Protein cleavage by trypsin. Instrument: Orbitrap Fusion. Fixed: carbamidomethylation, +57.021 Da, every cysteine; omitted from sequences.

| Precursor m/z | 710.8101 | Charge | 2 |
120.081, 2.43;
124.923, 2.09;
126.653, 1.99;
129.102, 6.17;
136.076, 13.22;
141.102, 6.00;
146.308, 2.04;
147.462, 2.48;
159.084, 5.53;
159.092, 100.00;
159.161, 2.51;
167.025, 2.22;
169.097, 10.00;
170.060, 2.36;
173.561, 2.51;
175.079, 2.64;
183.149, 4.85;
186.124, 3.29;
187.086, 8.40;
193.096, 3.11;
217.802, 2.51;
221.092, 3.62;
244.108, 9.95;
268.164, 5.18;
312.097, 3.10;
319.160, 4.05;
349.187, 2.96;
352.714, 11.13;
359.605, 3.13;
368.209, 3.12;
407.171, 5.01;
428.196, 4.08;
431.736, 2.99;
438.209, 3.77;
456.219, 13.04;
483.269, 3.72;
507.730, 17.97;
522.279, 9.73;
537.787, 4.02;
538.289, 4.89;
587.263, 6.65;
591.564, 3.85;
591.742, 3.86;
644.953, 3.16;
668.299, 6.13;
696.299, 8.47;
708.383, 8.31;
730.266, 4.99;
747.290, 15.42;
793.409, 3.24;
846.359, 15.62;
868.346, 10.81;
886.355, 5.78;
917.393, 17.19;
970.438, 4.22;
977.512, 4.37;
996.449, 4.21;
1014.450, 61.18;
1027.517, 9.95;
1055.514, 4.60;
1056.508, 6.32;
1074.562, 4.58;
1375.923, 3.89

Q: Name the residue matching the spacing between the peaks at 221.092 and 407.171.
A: For a gap of 186.079, the match is tryptophan (W), with residue mass 186.079.

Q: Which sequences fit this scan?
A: {"YGWPAVCMHGDK": "99%"}

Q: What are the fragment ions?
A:
y3 319.160
y4 456.219
y5 587.263
y6 747.290
y7 846.359
y8 917.393
y9 1014.450
y9++ 507.730
b2 221.092
b3 407.171
y1-H2O 129.102
y4-H2O 438.209
y6-NH3 730.266
a2 193.096
int(PA-CO) 141.102
int(PA) 169.097
int(GW) 244.108
int(PAV) 268.164
int(PAVC) 428.196
int(PAVCMH) 696.299
imm(Y) 136.076
imm(W) 159.092

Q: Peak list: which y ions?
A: y3, y4, y5, y6, y7, y8 and y9.